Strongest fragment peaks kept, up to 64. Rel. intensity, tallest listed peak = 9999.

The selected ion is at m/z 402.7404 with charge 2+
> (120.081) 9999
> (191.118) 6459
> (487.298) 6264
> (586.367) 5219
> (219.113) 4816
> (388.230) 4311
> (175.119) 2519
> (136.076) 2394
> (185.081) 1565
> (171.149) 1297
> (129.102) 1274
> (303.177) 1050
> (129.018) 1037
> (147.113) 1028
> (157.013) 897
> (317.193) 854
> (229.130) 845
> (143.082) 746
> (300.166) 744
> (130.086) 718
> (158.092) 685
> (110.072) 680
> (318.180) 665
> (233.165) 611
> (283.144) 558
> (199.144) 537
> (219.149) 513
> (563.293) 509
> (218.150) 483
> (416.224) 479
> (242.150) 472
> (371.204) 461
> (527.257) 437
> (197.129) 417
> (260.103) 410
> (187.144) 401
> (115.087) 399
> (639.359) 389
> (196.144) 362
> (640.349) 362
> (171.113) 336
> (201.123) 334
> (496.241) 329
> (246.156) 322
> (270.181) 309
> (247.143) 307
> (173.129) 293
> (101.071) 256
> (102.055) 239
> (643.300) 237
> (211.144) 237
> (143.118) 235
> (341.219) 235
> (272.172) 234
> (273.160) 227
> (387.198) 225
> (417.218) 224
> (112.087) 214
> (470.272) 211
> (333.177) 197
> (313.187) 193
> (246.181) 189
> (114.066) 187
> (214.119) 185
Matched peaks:
mz,ion
175.119,y1
246.156,y2
317.193,y3
388.230,y4
487.298,y5
586.367,y6
219.113,b2
318.180,b3
158.092,y1-17
229.130,y2-17
371.204,y4-17
470.272,b5-18
191.118,a2
115.087,internal AA-28
143.082,internal AA
143.118,internal VA-28
171.113,internal VA
171.149,internal VV-28
199.144,internal VV
214.119,internal AAA
219.149,internal FV-28
242.150,internal VAA
247.143,internal FV
270.181,internal VVA
313.187,internal VAAA
341.219,internal VVAA
112.087,R-17 immonium
120.081,F immonium
Rank 1: AFVVAAAR - 99%
Mods: none | Elemental formula: C37H61N11O9 | Theoretical neutral mass: 803.4654 Da | Error: +1.1 ppm | Intensity explained: 71% | Precursor neutral mass: 803.466 Da | Order not shown by the fragments: A1-F2

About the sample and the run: The biological material was derived from Drosophila melanogaster. The protease used was trypsin. Data were collected with HCD fragmentation on Q Exactive.